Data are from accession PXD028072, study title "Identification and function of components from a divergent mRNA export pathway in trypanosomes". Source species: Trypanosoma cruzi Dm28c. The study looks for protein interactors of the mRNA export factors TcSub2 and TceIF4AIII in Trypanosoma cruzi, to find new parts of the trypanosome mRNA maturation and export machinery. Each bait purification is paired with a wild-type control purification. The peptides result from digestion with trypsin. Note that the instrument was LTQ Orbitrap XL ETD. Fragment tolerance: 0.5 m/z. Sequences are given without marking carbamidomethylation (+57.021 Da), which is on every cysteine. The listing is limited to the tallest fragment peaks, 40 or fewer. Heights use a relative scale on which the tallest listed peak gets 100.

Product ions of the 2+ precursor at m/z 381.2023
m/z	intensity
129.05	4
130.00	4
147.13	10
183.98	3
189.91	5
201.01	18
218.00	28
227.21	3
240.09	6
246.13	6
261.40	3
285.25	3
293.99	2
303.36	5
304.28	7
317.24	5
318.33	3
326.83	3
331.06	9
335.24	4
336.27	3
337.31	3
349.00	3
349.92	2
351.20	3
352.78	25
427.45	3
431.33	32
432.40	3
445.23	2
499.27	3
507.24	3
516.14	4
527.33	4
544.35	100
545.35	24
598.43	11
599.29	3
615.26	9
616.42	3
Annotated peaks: 147.13 is y1 +K; 246.13 is y2 +V; 317.24 is y3 +A; 431.33 is y4 +N; 544.35 is y5 +L; 352.78 is y6²⁺ +C; 218.00 is b2 +GC; 331.06 is b3 +L; 445.23 is b4 +N; 516.14 is b5 +A; 615.26 is b6 +V; 129.05 is y1-H2O; 527.33 is y5-NH3; 201.01 is b2-NH3; 499.27 is b5-NH3; 432.40 is y4+i; 545.35 is y5+i; 616.42 is b6+i
First choice: GCLNAVK
Confidence: very high
Molecular formula: C31H56N10O10S
Monoisotopic mass: 760.3902 Da
Cleavages seen: 6 of 6
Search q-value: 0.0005